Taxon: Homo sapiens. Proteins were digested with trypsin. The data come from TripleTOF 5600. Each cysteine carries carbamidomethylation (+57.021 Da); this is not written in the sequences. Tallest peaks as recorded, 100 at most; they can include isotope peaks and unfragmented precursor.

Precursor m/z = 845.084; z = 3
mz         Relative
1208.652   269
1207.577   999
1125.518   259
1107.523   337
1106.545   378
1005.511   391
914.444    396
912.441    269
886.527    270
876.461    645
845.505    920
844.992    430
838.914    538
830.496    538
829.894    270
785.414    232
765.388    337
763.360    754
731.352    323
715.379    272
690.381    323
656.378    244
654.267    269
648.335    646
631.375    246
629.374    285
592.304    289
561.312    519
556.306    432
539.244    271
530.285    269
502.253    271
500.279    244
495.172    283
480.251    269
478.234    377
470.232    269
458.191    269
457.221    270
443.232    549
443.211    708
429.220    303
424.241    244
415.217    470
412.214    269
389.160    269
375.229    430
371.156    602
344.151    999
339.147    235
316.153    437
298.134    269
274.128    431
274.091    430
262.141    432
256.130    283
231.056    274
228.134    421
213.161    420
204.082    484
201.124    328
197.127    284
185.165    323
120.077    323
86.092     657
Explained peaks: 262.141 y2+ +DK, 375.229 y3+ +I, 561.312 y4+ +W, 648.335 y5+ +S, 763.360 y6+ +D, 876.461 y7+ +L, 1005.511 y8+ +E, 1106.545 y9+ +T, 1207.577 y10+ +T, 838.914 y15++, 344.151 b3+ +DDL, 443.211 b4+ +V, 556.306 b5+ +L, 829.894 y15-H2O++, 316.153 a3+, 256.130 internal-PGT, 470.232 internal-PGTDV
Top candidate: DDLVLVDSPGTDVTTELDSWIDK
Probability: 99%
Theoretical neutral mass: 2532.2119 Da
Intensity explained: 35%
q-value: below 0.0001
Protein: Mitofusin-1 (MFN1, Q8IWA4)
Order not fixed by the main ion series: D1-L3, V6-S8, P9-V13, D22-K23